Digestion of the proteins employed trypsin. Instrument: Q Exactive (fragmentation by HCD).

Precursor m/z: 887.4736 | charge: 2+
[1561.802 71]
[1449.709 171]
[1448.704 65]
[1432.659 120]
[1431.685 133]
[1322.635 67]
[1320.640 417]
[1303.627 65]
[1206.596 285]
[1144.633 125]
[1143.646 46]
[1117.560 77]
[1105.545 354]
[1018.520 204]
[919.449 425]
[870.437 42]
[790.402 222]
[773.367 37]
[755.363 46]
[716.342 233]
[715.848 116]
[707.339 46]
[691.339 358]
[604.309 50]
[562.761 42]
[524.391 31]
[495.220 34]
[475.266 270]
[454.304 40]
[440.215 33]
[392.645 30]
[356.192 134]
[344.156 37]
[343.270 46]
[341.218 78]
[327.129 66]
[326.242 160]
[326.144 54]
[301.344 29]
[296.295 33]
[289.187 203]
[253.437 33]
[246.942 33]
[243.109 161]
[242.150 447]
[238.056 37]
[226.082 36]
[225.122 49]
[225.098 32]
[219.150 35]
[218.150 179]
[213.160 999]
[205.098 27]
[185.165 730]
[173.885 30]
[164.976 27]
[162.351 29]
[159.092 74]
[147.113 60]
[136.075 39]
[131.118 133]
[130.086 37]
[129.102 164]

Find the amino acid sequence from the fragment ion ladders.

Precursor neutral mass is 1772.933 Da (m/z 887.4736, charge state 2+).

y-ion ladder, read starting at the C-terminus, from H2O plus a proton (19.018):
y1 147.113: +128.095 = K
y2 218.150: +71.037 = A
y3 289.187: +71.037 = A
y4 475.266: +186.079 = W
y5 604.309: +129.043 = E
y6 691.339: +87.030 = S
y7 790.402: +99.063 = V
y8 919.449: +129.047 = E
y9 1018.520: +99.071 = V
y10 1105.545: +87.025 = S
y11 1206.596: +101.051 = T
y12 1320.640: +114.044 = N
y13 1448.704: +128.064 = Q
Delta mass, final y ion to intact peptide (MH+): 325.24 = an unresolved gap

From a start of one proton (1.007), the b ions read from the N-terminal end:
b2 213.160: +212.153 = possibly L/I + V (order not shown)
b3 326.242: +113.082 = L/I
b4 454.304: +128.062 = Q

The steps fix [212.153 Da]LQNTSVEVSEWAAK, where a mass stands for residues that they leave open. L = Leu or Ile.

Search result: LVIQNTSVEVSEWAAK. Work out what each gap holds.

LV weighs 212.152, for the gap of 212.153.
Total: 1772.931 Da calculated, 1772.933 Da from the precursor.

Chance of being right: 0.99
Marked peaks: 147.113 (y1); 218.150 (y2); 289.187 (y3); 475.266 (y4); 604.309 (y5); 691.339 (y6); 790.402 (y7); 919.449 (y8); 1018.520 (y9); 1105.545 (y10); 1206.596 (y11); 1320.640 (y12); 1448.704 (y13); 213.160 (b2); 326.242 (b3); 454.304 (b4); 129.102 (y1-H2O); 130.086 (y1-NH3); 1303.627 (y12-NH3); 1431.685 (y13-NH3); 715.848 (y13-H2O²⁺); 716.342 (y13-NH3²⁺); 185.165 (a2); 242.150 (internal-IQ); 243.109 (internal-QN); 326.144 (internal-QNT-H2O); 341.218 (internal-VIQ); 344.156 (internal-QNT); 356.192 (internal-IQN); 159.092 (imm. W)